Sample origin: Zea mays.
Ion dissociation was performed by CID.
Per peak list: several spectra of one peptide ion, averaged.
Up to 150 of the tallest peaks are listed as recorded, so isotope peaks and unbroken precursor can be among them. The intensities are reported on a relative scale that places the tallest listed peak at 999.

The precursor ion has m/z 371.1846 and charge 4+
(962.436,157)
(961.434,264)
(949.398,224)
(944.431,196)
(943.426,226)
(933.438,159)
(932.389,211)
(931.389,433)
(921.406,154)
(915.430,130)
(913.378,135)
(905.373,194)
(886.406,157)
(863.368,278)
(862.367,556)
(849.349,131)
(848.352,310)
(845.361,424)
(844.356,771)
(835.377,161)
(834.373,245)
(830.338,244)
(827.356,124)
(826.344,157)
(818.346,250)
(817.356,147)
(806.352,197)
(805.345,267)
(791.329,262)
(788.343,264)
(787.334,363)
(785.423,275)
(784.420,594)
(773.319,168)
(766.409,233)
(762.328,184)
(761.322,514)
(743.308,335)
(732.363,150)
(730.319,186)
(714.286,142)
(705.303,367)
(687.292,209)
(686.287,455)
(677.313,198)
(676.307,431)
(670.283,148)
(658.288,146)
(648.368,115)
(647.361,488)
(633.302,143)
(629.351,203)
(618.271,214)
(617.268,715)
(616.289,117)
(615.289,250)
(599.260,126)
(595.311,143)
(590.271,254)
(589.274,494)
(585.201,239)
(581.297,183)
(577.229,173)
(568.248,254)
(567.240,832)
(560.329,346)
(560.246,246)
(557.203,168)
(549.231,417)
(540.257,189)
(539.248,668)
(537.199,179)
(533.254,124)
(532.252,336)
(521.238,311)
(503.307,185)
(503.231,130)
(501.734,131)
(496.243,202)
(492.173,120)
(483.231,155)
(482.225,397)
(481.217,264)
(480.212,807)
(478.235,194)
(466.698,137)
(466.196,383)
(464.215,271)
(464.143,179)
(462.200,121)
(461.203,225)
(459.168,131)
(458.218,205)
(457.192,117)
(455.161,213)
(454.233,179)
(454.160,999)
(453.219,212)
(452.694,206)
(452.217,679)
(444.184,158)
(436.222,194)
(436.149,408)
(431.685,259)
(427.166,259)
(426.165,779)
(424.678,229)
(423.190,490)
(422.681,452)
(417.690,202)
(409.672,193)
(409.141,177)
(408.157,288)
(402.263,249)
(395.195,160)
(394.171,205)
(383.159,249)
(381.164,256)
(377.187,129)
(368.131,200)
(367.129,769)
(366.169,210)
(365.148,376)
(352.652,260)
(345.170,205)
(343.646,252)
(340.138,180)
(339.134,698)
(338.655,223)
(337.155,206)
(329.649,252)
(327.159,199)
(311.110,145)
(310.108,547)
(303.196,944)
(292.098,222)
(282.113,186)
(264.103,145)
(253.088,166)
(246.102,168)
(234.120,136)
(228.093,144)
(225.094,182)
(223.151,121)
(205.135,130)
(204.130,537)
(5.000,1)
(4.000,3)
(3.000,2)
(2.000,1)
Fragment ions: y2 204.13 | y2+i 205.14 | y3 303.20 | y4 402.26 | y5 503.31 | a6 557.20 | y6 560.33 | b6 585.20 | y7-H2O 629.35 | y7 647.36 | y7+i 648.37 | y8-H2O 766.41 | y8 784.42 | y8+i 785.42
Suggested sequence: MSGGDHIHSGTVVGK, 90%
Modifications: none | Elemental formula: C61H100N20O21S | Calculated monoisotopic mass: 1480.7093 Da | Explained intensity: 12% | Bond coverage: 8 of 14 | From protein: Ribulose bisphosphate carboxylase large chain (rbcL, P00874) | Species: Zea mays | Residues whose order the peaks leave open: M1-H6, G14-K15